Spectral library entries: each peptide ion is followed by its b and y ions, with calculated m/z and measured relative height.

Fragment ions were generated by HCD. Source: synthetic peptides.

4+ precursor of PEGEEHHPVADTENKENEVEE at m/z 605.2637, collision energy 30
148.060,100 y1
227.103,14 b2
277.103,25 y2
284.124,2 b3
376.171,3 y3
408.667,18 b7++
413.167,4 b4
433.858,2 b12+++
457.194,5 b8++
506.728,17 b9++
542.246,10 b10++
599.760,19 b11++
600.599,6 b16+++
638.614,16 b17+++
650.284,14 b12++
679.268,14 b6
681.628,55 b18+++
714.651,28 b19+++
714.805,18 b13++
757.665,10 b20+++
771.826,26 b14++
816.327,28 b7
835.874,5 b15++
900.395,10 b16++
957.417,3 b17++
1012.448,3 b9
1021.938,10 b18++
1071.472,3 b19++

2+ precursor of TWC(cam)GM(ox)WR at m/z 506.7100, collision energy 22
175.119,3 y1
288.134,46 b2
361.198,2 y2
363.147,5 y5++
448.165,5 b3
456.186,16 y6++
565.255,24 y4
725.286,100 y5
911.365,2 y6

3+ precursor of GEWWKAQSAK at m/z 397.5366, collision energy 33
147.113,51 y1
187.071,27 b2
218.150,15 y2
305.182,35 y3
316.690,8 y6++
409.730,15 y7++
433.241,18 y4
502.769,5 y8++
504.278,100 y5
632.373,81 y6
818.452,26 y7

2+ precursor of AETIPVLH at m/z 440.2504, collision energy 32
156.077,73 y1
201.087,48 b2
233.145,6 y4++
269.161,60 y2
302.135,23 b3
368.229,6 y3
465.282,100 y4
578.366,9 y5
679.414,9 y6

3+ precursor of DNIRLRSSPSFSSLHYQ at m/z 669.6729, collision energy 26
147.076,29 y1
310.140,57 y2
384.727,1 b6++
428.243,2 b7++
447.199,12 y3
471.759,3 b8++
533.254,2 y9++
637.336,2 b11++
647.315,1 y5
724.368,16 b13++
734.347,3 y6
780.910,100 b14++
849.440,96 b15++
930.971,11 b16++

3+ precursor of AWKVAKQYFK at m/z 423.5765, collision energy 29
147.113,44 y1
258.124,21 b2
294.181,22 y2
386.219,7 b3
392.721,15 y6++
406.742,8 b7++
442.255,26 y7++
457.245,19 y3
485.287,16 b4
506.303,100 y8++
561.808,22 b9++
585.303,20 y4
599.343,43 y9++
713.398,8 y5
784.435,37 y6
883.504,37 y7